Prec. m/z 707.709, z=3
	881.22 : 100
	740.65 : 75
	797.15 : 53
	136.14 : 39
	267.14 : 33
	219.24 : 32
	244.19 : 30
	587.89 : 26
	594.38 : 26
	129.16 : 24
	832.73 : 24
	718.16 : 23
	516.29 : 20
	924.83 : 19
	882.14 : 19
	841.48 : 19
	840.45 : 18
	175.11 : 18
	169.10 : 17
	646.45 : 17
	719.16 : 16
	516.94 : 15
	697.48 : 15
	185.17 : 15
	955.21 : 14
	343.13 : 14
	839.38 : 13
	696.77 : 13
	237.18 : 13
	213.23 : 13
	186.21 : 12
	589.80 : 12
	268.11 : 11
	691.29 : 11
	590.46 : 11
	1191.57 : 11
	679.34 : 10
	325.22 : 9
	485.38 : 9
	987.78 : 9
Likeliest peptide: EGSSPALSTLFPPPRAPGSPR [high]
Molecular formula: C94H149N27O29; Monoisotopic mass: 2120.1015 Da; Matched intensity: 52%; Bonds covered: 11 of 20; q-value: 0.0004; Protein match: Solute carrier family 12 member 9 (SLC12A9, Q9BXP2)
Marked peaks:
ion	m/z
y1	175.11
y10^2+	516.29
y11^2+	589.80
y12^2+	646.45
y13^2+	696.77
y15^2+	797.15
y16^2+	832.73
y17^2+	881.22
y17^3+	587.89
y18^2+	924.83
b12^2+	594.38
b14^2+	691.29
y20-H2O^2+	987.78
b2-H2O	169.10
b4-H2O	343.13
y14^2+ or y7	740.65

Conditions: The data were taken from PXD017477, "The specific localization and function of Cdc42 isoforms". Sample organism: Homo sapiens. Sample details: strain: HEK; material: cell lysate; extract: GFP-Trap immunoprecipitation, on-bead trypsin/LysC digest; time: 2 days after transfection. Proteins were subjected to digestion with trypsin. Acquisition: HCD on Orbitrap Fusion. Fragment masses are of low resolution, good to about 0.5 m/z.